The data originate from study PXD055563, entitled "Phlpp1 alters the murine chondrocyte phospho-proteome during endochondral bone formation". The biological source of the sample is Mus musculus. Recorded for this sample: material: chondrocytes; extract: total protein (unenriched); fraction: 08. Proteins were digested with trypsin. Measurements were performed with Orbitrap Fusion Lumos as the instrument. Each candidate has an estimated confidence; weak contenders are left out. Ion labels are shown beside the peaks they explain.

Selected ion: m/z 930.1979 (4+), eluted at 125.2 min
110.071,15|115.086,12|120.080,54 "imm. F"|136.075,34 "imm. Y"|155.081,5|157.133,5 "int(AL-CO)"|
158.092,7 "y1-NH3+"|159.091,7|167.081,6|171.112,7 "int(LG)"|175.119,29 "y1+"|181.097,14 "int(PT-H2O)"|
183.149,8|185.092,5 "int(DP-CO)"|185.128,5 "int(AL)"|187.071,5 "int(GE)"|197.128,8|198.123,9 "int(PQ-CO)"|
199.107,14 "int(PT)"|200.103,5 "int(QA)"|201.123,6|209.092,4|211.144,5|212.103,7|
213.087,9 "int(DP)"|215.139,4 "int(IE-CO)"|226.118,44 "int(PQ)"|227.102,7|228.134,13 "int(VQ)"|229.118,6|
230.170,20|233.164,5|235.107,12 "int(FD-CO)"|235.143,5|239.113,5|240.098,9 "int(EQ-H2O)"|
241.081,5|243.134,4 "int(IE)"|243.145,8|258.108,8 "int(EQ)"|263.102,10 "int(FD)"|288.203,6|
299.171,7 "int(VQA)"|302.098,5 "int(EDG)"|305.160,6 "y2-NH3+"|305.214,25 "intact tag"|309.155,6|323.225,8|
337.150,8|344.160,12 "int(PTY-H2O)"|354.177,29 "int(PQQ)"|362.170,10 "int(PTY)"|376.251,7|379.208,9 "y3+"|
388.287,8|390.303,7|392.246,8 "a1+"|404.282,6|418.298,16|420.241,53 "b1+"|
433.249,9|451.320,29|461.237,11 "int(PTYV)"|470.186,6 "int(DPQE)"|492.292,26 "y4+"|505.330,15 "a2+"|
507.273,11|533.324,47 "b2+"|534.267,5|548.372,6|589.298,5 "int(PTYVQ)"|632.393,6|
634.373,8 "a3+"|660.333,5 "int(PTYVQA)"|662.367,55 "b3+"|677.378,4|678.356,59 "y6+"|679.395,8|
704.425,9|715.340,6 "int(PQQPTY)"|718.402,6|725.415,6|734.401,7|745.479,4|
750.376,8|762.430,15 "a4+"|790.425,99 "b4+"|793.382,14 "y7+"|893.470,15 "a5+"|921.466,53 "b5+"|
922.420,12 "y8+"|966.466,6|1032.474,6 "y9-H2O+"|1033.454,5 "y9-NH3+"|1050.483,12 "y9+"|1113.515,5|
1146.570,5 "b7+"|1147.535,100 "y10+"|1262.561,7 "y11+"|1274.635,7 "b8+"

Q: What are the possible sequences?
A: [+304.2071]-DIEQMPQQPTYVQALFDFDPQEDGELGFR
How sure: high

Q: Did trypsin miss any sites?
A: No.

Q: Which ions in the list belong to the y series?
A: y1, y3, y4, y6, y7, y8, y9, y10 and y11.

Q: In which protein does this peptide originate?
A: Growth factor receptor-bound protein 2 (Grb2, Q60631), residues 150 to 178.